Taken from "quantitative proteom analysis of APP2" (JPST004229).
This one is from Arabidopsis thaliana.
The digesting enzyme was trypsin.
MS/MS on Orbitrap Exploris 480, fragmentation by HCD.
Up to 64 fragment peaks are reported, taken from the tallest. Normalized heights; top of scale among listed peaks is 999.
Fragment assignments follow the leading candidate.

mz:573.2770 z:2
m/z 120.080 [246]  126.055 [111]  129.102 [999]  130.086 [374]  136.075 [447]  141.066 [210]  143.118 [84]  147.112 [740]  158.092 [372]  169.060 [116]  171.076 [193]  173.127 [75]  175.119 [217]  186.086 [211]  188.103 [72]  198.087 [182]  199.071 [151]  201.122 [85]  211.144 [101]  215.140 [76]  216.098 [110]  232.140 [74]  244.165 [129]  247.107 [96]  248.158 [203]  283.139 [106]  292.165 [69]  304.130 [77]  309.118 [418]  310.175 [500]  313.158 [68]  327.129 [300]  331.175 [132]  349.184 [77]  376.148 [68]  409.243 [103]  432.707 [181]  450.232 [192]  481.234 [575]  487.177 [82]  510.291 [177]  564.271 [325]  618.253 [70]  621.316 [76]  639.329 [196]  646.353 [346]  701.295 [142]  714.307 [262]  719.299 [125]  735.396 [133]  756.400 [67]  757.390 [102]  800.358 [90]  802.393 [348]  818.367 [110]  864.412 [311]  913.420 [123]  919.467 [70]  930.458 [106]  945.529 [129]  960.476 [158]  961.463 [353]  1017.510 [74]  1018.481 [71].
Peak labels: 147.112 y1 +K, 310.175 y2 +Y, 409.243 y3 +V, 510.291 y4 +T, 639.329 y5 +E, 802.393 y6 +Y, 930.458 y7 +Q, 216.098 b2 +QS, 129.102 y1-H2O, 130.086 y1-NH3, 292.165 y2-H2O, 621.316 y5-H2O, 913.420 y7-NH3, 198.087 b2-H2O, 199.071 b2-NH3, 327.129 b3-NH3, 618.253 b5-H2O, 719.299 b6-H2O, 818.367 b7-H2O, 188.103 a2, 564.271 precursor-H2O 2+, 136.075 immonium Y
Candidates, best first:
  QSQYETVYK (prob. 0.99)
Modifications: none
Formula: C51H76N12O18
Share of listed intensity explained: 45%
Cleavages seen: 7 of 8
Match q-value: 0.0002
Measured neutral mass: 1144.539 Da
Order not shown by the fragments: Q1-S2